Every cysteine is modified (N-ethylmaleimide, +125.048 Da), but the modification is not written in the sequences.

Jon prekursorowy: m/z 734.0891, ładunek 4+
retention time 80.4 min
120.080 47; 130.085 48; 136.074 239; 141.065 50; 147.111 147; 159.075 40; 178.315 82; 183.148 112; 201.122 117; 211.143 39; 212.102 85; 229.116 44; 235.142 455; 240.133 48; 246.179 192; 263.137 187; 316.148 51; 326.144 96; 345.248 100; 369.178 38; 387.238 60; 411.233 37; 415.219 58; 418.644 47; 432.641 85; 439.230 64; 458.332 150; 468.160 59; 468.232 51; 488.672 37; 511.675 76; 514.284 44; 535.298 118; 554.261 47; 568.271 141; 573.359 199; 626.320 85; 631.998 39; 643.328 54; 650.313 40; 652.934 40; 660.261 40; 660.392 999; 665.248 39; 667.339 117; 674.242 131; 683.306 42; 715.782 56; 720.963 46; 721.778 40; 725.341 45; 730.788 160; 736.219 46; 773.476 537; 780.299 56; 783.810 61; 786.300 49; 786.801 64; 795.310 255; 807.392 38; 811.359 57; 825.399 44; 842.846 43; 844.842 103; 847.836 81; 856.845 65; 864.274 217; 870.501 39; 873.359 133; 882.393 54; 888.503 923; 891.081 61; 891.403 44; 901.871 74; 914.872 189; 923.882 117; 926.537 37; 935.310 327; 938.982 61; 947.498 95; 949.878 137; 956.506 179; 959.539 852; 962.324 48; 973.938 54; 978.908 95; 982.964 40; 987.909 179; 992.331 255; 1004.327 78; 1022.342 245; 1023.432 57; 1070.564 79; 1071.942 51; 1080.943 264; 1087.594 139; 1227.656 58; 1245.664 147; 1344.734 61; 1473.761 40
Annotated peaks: 147.111 -> y1 | 246.179 -> y2 | 345.248 -> y3 | 458.332 -> y4 | 573.359 -> y5 | 660.392 -> y6 | 773.476 -> y7 | 387.238 -> y7++ | 888.503 -> y8 | 959.539 -> y9 | 1087.594 -> y10 | 1245.664 -> y12 | 1344.734 -> y13 | 1473.761 -> y14 | 956.506 -> y18++ | 263.137 -> b2 | 554.261 -> b5 | 736.219 -> b6 | 864.274 -> b7 | 935.310 -> b8 | 1022.342 -> b9 | 130.085 -> y1-NH3 | 870.501 -> y8-H2O | 1070.564 -> y10-NH3 | 535.298 -> y10-H2O++ | 1227.656 -> y12-H2O | 947.498 -> y18-H2O++ | 1004.327 -> b9-H2O | 235.142 -> a2 | 141.065 -> internal AS-H2O | 159.075 -> internal AS | 201.122 -> internal LS | 212.102 -> internal PN | 229.116 -> internal EV | 316.148 -> internal DLS | 326.144 -> internal PNN | 415.219 -> internal SDLV | 439.230 -> internal PNNI | 568.271 -> internal PNNIE | 667.339 -> internal PNNIEV | 120.080 -> immonium F | 136.074 -> immonium Y
Peptide: YVGSFEQASPNNIEVGTQADLSDLVVK plus an iron(III) ion in place of three protons (+52.911 Da), site not determined (confidence 0.90)
Precursor neutral mass: 2932.327 Da

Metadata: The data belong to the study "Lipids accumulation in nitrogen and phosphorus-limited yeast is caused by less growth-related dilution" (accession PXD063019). Species in the dataset: Yarrowia lipolytica and Rhodotorula toruloides. Conditions of this sample: strain: IFO0880; material: cells; method: label-free data-dependent acquisition, Orbitrap Fusion Lumos. Digestion protease: trypsin. Fragmented using HCD.